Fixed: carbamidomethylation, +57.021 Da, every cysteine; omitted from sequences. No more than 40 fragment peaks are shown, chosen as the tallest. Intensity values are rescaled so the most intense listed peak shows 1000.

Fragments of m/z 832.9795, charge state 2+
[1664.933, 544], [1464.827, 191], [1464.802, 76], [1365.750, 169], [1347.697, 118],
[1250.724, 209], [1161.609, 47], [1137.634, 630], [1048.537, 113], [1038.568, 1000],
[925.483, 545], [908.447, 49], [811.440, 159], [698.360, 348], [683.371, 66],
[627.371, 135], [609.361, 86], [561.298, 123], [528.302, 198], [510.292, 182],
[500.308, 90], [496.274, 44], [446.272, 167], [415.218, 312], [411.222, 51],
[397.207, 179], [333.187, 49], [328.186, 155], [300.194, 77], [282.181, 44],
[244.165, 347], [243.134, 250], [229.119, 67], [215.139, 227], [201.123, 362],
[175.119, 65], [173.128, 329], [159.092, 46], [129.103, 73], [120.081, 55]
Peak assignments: y1 175.119, y3 333.187, y4 446.272, y5 561.298, y6 698.360, y7 811.440, y8 925.483, y9 1038.568, y10 1137.634, y11 1250.724, y12 1365.750, y12++ 683.371, y13 1464.827, b2 201.123, b3 300.194, b4 415.218, b5 528.302, b6 627.371, b3-H2O 282.181, b4-H2O 397.207, b5-H2O 510.292, b6-H2O 609.361, a2 173.128, a5 500.308, parent 1664.933, int DL 229.119, int IVD 328.186
Peptide matches: {"SIVDLVINIHDLASR": "90%"}
Modified residues: none
Theoretical neutral mass: 1663.9257 Da
Mass error: +11.2 ppm
Bond coverage: 12 of 14
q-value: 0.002
From protein: Dynein-1, subspecies f (Dhc98D, Q9VAV5)
Protein's organism: Drosophila melanogaster
Stretches of unproven order: S1-I2, A13-S14

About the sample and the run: Source organism: Drosophila melanogaster. Experimental condition: strain: w1118; material: sperm from seminal vesicles; time: 7 days old; medium: cornmeal medium. Digestion of the proteins employed trypsin. Source instrument: Q Exactive.